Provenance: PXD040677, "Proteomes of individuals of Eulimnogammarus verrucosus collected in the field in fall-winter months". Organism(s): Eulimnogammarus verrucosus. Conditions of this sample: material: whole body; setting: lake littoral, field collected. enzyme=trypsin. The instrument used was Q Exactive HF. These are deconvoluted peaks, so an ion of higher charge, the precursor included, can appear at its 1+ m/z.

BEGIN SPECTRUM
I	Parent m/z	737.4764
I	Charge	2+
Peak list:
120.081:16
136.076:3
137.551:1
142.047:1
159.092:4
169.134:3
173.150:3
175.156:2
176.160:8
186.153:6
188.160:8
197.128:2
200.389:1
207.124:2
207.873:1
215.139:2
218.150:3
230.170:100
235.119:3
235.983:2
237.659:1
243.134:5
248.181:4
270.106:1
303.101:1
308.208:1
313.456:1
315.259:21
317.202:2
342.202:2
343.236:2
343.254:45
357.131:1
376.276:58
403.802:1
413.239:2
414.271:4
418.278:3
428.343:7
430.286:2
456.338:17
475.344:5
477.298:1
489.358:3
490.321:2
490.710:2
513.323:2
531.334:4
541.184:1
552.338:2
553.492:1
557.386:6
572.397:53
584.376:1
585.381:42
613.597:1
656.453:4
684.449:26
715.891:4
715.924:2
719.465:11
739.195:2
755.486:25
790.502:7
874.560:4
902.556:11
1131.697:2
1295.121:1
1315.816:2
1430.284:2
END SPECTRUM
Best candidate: [+229.1629]-LLEVAFPVK[+229.1629] 0.99
Molecular formula: C66[13C]8H122N12[15N]2O16; Calculated monoisotopic mass: 1472.9372 Da; Intensity explained: 81%; Bonds covered: 8 of 8; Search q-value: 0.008; From protein: glutamate dehydrogenase [NAD(P)(+)] (A0A289YHG5); Protein positions: 104-112; Neutral mass: 1472.938 Da; Peptide ends: one end was not made by the enzyme; Residues the ladder does not order: none
Ions assigned: [(376.276, "y1 +K[+229.1629]"), (475.344, "y2 +V"), (572.397, "y3 +P"), (719.465, "y4 +F"), (790.502, "y5 +A"), (1131.697, "y8 +LEV"), (343.254, "b1 +[+229.1629]-L"), (456.338, "b2 +L"), (585.381, "b3 +E"), (684.449, "b4 +V"), (755.486, "b5 +A"), (902.556, "b6 +F"), (315.259, "a1"), (428.343, "a2"), (557.386, "a3"), (656.453, "a4"), (874.560, "a6"), (169.134, "internal PV-CO"), (197.128, "internal PV"), (215.139, "internal LE-CO"), (243.134, "internal LE"), (342.202, "internal LEV"), (413.239, "internal LEVA"), (120.081, "imm F"), (230.170, "whole tag")]